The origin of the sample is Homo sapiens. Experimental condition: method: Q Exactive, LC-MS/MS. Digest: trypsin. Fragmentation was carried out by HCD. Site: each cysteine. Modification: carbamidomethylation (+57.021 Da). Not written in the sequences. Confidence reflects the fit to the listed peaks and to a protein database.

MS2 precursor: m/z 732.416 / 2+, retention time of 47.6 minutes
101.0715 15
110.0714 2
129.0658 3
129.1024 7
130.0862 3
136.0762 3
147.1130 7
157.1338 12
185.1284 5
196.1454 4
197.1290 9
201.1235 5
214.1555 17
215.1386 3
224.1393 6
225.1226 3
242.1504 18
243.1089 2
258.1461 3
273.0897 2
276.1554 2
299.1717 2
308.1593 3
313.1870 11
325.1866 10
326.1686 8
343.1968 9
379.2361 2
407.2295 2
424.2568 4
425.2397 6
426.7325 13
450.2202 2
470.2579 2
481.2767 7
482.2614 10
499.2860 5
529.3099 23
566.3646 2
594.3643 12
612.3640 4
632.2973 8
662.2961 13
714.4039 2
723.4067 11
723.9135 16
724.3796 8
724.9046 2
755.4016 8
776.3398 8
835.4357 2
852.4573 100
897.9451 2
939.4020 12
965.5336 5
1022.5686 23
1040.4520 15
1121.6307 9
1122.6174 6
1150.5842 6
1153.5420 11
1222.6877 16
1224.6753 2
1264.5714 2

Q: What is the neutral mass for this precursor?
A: 1462.817 Da, the result of (m/z minus 1.00728) times 2.

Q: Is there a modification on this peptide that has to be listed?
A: Modifications to report: none.

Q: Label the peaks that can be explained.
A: 147.1130 y1 +K | 276.1554 y2 +E | 529.3099 y4 +PR | 755.4016 y6 +PE | 852.4573 y7 +P | 426.7325 y7++ | 965.5336 y8 +L | 1022.5686 y9 +G | 1121.6307 y10 +V | 1222.6877 y11 +T | 242.1504 b2 +QL | 343.1968 b3 +T | 499.2860 b5 +VG | 612.3640 b6 +L | 129.1024 y1-H2O | 130.0862 y1-NH3 | 258.1461 y2-H2O | 835.4357 y7-NH3 | 224.1393 b2-H2O | 225.1226 b2-NH3 | 325.1866 b3-H2O | 326.1686 b3-NH3 | 424.2568 b4-H2O | 425.2397 b4-NH3 | 481.2767 b5-H2O | 482.2614 b5-NH3 | 594.3643 b6-H2O | 101.0715 a1 | 214.1555 a2 | 723.4067 p-H2O++ | 197.1290 internal LT-H2O | 201.1235 internal TV | 215.1386 internal LT | 723.9135 p-H2O++ isotope

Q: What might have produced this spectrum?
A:
#1 QLTVGLPPEPREK - 99%

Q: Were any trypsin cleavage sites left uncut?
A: It contains 1, located after R11.

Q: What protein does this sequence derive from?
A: Phosphorylase b kinase regulatory subunit alpha, liver isoform (PHKA2, P46019), residues 850 to 862.